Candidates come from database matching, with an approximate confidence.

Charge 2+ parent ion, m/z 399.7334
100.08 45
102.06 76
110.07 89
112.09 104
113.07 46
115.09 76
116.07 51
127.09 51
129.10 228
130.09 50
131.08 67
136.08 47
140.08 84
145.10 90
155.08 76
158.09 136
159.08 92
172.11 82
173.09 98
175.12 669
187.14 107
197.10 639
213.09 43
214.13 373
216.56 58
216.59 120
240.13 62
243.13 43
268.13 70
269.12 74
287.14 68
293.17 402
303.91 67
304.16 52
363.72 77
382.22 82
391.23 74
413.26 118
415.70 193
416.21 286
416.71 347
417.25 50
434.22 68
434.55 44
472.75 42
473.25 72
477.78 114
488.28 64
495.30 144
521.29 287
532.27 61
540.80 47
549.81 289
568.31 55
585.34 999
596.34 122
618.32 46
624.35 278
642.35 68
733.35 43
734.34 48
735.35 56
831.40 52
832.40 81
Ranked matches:
* RGPALER: 45%
* RGPAELR: 25%
Observed mass: 797.452 Da
Assignments (top candidate):
ion	m/z
E immonium	102.06
R-NH3 immonium	112.09
internal GP-CO	127.09
internal GP	155.08
y1-NH3	158.09
y1	175.12
b2-NH3	197.10
b2	214.13
internal LE	243.13
y2-NH3	287.14
y5++	293.17
y2	304.16
b4	382.22
y4	488.28
b5	495.30
y5-NH3	568.31
y5	585.34
b6	624.35
y6	642.35

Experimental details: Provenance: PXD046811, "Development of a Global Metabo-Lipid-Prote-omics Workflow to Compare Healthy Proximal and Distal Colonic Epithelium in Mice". The sample was prepared from Mus musculus. Conditions of this sample: genotype: wild type; health: healthy. Proteolysis: trypsin. The peptide ions were fragmented by HCD; the mass spectrometer was Q Exactive HF-X.